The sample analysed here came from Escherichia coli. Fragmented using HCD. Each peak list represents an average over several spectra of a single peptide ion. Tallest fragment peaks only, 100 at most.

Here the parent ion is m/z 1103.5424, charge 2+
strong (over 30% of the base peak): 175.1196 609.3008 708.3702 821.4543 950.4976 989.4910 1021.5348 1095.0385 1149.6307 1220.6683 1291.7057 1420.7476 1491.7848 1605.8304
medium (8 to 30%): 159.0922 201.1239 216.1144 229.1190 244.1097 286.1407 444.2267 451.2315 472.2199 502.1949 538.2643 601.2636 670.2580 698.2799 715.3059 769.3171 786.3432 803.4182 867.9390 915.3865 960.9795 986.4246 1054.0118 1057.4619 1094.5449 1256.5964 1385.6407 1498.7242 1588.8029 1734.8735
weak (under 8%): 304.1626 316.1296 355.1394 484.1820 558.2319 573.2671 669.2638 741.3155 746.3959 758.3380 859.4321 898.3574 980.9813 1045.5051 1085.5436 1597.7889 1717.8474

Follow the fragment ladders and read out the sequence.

The precursor at m/z 1103.5424 with charge 2+ has a neutral mass of 2205.070 Da.

y series (read from the C-terminus; start 19.018, water plus a proton):
y1 175.1196: +156.1018 = R
y2 304.1626: +129.0430 = E
y3 451.2315: +147.0689 = F
y4 538.2643: +87.0328 = S
y5 609.3008: +71.0365 = A
y6 708.3702: +99.0694 = V
y7 821.4543: +113.0841 = L/I
y8 950.4976: +129.0433 = E
y9 1021.5348: +71.0372 = A
y10 1149.6307: +128.0959 = K
y11 1220.6683: +71.0376 = A
y12 1291.7057: +71.0374 = A
y13 1420.7476: +129.0419 = E
y14 1491.7848: +71.0372 = A
y15 1605.8304: +114.0456 = N
y16 1734.8735: +129.0431 = E
From the last y ion up to MH+: 471.20 = a gap, left open

With a proton (1.007) as the starting point, the b ladder from the N-terminus reads:
b2 229.1190: +228.1117 = a mass that would fit D + L/I, or E + V, or M + P
b3 286.1407: +57.0217 = G
b4 472.2199: +186.0792 = W
b5 601.2636: +129.0437 = E
b6 715.3059: +114.0423 = N
b7 786.3432: +71.0373 = A
b8 915.3865: +129.0433 = E
b9 986.4246: +71.0381 = A
b10 1057.4619: +71.0373 = A
b12 1256.5964: +199.1345 = a mass that would fit A + K
b13 1385.6407: +129.0443 = E
b14 1498.7242: +113.0835 = L/I
b15 1597.7889: +99.0647 = V

Combined: [228.1117 Da]GWENAEAAKAELVASFER. These steps give only the mass of each gap. L stands for leucine or isoleucine, which have the same mass.

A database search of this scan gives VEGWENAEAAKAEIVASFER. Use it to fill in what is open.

- VE: calculated 228.111, observed 228.1117
Calculated mass 2205.070 Da; observed 2205.070 Da.

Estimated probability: 0.99
Matched peaks:
159.0922 Imm-W
175.1196 y1
201.1239 a2
216.1144 internal GW-CO
229.1190 b2
244.1097 internal GW
286.1407 b3
304.1626 y2
316.1296 internal WE
444.2267 a4
451.2315 y3
472.2199 b4
502.1949 internal EGWE
538.2643 y4
573.2671 a5
601.2636 b5
609.3008 y5
698.2799 b6-NH3
708.3702 y6
715.3059 b6
746.3959 y14^2
769.3171 b7-NH3
786.3432 b7
803.4182 y15^2
821.4543 y7
859.4321 y16-NH3^2
867.9390 y16^2
898.3574 b8-NH3
915.3865 b8
950.4976 y8
960.9795 y17^2
980.9813 y18-NH3^2
986.4246 b9
989.4910 y18^2
1021.5348 y9
1045.5051 y19-NH3^2
1054.0118 y19^2
1057.4619 b10
1094.5449 p-H2O^2
1095.0385 p-NH3^2
1149.6307 y10
1220.6683 y11
1256.5964 b12
1291.7057 y12
1385.6407 b13
1420.7476 y13
1491.7848 y14
1498.7242 b14
1588.8029 y15-NH3
1597.7889 b15
1605.8304 y15
1717.8474 y16-NH3
1734.8735 y16